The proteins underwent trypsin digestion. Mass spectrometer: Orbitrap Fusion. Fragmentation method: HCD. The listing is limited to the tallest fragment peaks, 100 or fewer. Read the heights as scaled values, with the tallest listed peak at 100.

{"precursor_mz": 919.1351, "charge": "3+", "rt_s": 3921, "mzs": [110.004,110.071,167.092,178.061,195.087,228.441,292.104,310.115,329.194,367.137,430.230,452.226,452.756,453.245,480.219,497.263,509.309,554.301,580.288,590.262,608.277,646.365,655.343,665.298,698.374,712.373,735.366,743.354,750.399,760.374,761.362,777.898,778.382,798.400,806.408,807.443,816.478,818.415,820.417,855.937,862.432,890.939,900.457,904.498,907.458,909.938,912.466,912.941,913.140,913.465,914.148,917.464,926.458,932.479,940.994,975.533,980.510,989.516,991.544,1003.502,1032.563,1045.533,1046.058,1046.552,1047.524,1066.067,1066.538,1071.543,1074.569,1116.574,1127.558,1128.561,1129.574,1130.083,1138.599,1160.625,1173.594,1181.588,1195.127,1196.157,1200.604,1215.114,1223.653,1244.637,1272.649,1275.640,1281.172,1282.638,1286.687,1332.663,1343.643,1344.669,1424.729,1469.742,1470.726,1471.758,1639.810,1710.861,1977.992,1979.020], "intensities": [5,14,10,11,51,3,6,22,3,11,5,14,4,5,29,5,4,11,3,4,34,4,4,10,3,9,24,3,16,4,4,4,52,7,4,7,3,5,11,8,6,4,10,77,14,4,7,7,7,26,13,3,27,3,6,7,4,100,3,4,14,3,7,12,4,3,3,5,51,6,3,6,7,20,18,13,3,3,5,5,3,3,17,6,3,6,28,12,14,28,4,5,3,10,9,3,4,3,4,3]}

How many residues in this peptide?
30 amino acid residues.

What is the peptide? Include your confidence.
{"GHN[Deamidated]GLQGLPGLAGLHGDQGAPGPVGPAGPR": "99%"}

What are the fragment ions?
329.194 y3, 554.301 y6, 807.443 y9, 904.498 y10, 452.756 y10++, 975.533 y11, 1032.563 y12, 1160.625 y13, 1275.640 y14, 1332.663 y15, 1469.742 y16, 735.366 y16++, 1639.810 y18, 820.417 y18++, 1710.861 y19, 855.937 y19++, 912.466 y20++, 940.994 y21++, 1977.992 y22, 989.516 y22++, 1046.058 y23++, 1074.569 y24++, 1138.599 y25++, 1195.127 y26++, 1223.653 y27++, 1281.172 y28++, 195.087 b2, 310.115 b3, 367.137 b4, 480.219 b5, 608.277 b6, 665.298 b7, 778.382 b8, 1045.533 b11, 1116.574 b12, 1173.594 b13, 1286.687 b14, 712.373 b15++, 798.400 b17++, 862.432 b18++, 890.939 b19++, 926.458 b20++, 1003.502 b22++, 1130.083 b25++, 932.479 y21-NH3++, 980.510 y22-H2O++, 1066.067 y24-NH3++, 1129.574 y25-H2O++, 1272.649 y28-NH3++, 292.104 b3-H2O, 590.262 b6-H2O, 760.374 b8-H2O, 761.362 b8-NH3, 917.464 b20-H2O++, 1282.638 b29-NH3++, 167.092 a2, 452.226 a5, 913.140 prec-H2O+++, 913.465 prec-NH3+++, 509.309 PGLAGL internal, 110.071 imm H, 1046.552 y23++ iso1